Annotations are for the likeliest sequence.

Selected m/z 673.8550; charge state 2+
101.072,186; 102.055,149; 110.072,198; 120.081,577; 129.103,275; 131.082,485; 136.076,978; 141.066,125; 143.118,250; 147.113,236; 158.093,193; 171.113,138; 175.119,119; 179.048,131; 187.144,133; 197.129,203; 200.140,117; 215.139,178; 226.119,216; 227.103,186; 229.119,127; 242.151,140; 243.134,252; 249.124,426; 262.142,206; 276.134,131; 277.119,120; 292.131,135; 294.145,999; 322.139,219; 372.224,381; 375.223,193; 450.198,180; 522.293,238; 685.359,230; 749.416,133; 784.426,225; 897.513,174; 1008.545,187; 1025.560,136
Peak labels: y1 (147.113) | y2 (262.142) | y3 (375.223) | y4 (522.293) | y5 (685.359) | y6 (784.426) | y7 (897.513) | y8 (1025.560) | b2 (322.139) | b3 (450.198) | y1-H2O (129.103) | y8-NH3 (1008.545) | a1 (131.082) | a2 (294.145) | LD internal (229.119) | QL internal (242.151) | YQ internal (292.131) | immonium Q (101.072) | immonium F (120.081) | immonium Y (136.076)
Assignment: [+57.0215]-TYQLVYFLDK
Estimated probability: 0.60
Other possibilities: none
Neutral mass: 1345.695 Da

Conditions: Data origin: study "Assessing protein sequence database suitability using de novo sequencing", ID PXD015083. Digest: trypsin. Which fragmentation method? HCD.